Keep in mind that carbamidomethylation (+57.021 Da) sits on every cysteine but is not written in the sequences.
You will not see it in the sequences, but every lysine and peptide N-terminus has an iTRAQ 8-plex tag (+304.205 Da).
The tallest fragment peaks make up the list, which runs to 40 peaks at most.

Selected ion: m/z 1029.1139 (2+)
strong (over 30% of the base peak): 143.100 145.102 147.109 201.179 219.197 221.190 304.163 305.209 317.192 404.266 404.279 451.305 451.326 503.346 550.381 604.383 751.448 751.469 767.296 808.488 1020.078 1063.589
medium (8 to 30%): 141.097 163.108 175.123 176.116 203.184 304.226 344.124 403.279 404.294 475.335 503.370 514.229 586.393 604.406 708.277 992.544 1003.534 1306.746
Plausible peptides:
1) VVTFGPTGLTTEVK - firm
PTMs: only the fixed ones
Formula: C80[13C]14H157N21[15N]2O27
Monoisotopic mass: 2056.2030 Da
Mass error: +5.0 ppm
Cleavages seen: 8 of 13
Measured neutral mass: 2056.213 Da
Cleavage: one end was not made by the enzyme
Stretches of unproven order: P6-G8, L9-E12
Annotated peaks: 451.33: y(1) +K, 550.38: y(2) +V, 1306.75: y(10), 404.28: b(1) +V, 503.35: b(2) +V, 604.41: b(3) +T, 751.47: b(4) +F, 808.49: b(5) +G, 1063.59: b(8) +PTG, 586.39: b(3)-H2O, 305.21: whole tag

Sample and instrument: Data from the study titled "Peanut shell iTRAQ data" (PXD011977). Source organism: Arachis hypogaea. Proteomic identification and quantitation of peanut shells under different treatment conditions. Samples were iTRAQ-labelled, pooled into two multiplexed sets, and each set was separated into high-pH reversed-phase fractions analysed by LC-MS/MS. Sample conditions: run type: fraction series; material: shell; extract: high-pH reversed-phase peptide fraction; itraq channels: mixed treatment conditions. Protease for the digest: trypsin. What were the spectra measured on? TripleTOF 5600.